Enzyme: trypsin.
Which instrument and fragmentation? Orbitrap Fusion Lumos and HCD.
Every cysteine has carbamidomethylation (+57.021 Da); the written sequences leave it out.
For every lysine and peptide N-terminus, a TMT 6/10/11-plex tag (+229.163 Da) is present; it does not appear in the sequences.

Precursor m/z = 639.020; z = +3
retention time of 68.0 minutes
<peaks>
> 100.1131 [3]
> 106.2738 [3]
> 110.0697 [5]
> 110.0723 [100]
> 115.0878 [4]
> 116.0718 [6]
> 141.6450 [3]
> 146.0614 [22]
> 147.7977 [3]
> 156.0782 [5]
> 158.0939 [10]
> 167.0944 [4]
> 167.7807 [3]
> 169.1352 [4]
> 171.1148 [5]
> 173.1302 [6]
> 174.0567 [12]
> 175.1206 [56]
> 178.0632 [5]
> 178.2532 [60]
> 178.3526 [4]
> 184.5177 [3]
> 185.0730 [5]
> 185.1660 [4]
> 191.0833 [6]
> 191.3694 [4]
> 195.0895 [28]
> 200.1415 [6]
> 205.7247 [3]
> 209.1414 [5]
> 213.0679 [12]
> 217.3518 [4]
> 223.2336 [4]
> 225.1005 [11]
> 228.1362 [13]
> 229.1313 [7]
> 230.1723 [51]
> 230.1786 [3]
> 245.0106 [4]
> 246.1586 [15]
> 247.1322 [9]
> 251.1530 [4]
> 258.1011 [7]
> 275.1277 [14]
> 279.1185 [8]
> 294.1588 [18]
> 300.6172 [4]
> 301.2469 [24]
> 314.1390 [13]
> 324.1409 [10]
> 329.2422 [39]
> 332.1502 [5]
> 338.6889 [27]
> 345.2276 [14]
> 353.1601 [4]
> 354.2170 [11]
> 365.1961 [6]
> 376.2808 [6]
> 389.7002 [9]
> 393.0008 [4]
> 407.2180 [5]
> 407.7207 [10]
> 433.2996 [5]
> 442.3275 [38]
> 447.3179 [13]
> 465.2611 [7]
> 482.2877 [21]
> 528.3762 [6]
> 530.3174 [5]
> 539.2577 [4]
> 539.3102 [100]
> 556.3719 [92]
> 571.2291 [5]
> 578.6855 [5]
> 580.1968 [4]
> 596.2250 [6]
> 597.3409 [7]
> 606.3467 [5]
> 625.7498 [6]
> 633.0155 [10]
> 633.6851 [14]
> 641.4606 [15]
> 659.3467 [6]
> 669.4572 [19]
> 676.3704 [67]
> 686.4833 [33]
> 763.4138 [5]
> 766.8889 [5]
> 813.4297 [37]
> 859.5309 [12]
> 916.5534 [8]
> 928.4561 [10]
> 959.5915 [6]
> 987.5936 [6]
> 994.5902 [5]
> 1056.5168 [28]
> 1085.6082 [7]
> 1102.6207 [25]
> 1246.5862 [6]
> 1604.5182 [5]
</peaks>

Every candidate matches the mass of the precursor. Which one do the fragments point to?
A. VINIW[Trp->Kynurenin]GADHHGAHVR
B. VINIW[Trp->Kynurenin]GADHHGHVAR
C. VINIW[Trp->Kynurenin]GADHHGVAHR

Option: B; peptide: VINIW[Trp->Kynurenin]GADHHGHVAR. Matched b and y ions: 18 for A, 20 for B and 18 for C.

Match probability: 90%
Peak labels: H immonium 110.07, y1-NH3 158.09, internal-HG-CO 167.09, internal-VA 171.11, y1 175.12, internal-HG 195.09, internal-IN-CO 200.14, internal-IN 228.14, y2-NH3 229.13, intact tag 230.17, y2 246.16, internal-HH-CO 247.13, internal-HH 275.13, internal-GHV 294.16, a1 301.25, b1 329.24, internal-HHG 332.15, y6++ 338.69, y3 345.23, internal-GHVA 365.20, y7++ 407.22, b2 442.33, y4-NH3 465.26, y4 482.29, a3 528.38, y5 539.31, b3 556.37, p-H2O+++ 633.02, a4 641.46, y6-NH3 659.35, b4 669.46, y6 676.37, y7 813.43, b5 859.53, b6 916.55, y8 928.46, a7 959.59, b7 987.59, y10 1056.52, b8 1102.62, y11 1246.59